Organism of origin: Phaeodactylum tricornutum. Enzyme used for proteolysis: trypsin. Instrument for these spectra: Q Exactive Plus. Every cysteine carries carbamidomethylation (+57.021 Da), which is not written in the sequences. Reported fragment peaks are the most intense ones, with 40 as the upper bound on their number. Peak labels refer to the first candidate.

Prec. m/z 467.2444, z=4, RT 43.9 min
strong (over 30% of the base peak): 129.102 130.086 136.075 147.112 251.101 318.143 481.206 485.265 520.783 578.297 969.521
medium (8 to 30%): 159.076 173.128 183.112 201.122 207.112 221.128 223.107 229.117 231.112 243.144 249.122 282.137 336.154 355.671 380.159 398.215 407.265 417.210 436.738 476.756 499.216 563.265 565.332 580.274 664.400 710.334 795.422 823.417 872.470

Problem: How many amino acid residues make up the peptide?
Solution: Residue count: 16.

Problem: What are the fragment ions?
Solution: [(129.102, "y1-H2O"), (130.086, "y1-NH3"), (136.075, "immonium Y"), (147.112, "y1"), (173.128, "int(TV-CO)"), (183.112, "int(TV-H2O)"), (201.122, "int(TV)"), (221.128, "int(FT-CO)"), (223.107, "a2"), (229.117, "int(ID)"), (231.112, "int(FT-H2O)"), (249.122, "int(FT)"), (251.101, "b2"), (318.143, "int(SFT-H2O)"), (336.154, "int(SFT)"), (380.159, "b3-H2O"), (407.265, "y3"), (436.738, "y7^2"), (476.756, "y8-NH3^2"), (481.206, "b4-H2O"), (485.265, "y8^2"), (499.216, "b4"), (520.783, "y9^2"), (563.265, "int(PGHRD)"), (578.297, "y10^2"), (580.274, "b5-H2O"), (710.334, "int(PGHRDF)"), (872.470, "y7"), (969.521, "y8")]

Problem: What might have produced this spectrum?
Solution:
  YSFTVIDAPGHRDFIK, probability 99%

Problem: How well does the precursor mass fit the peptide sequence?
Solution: The theoretical value, m/z 467.2441, yields a relative error of +0.7 ppm.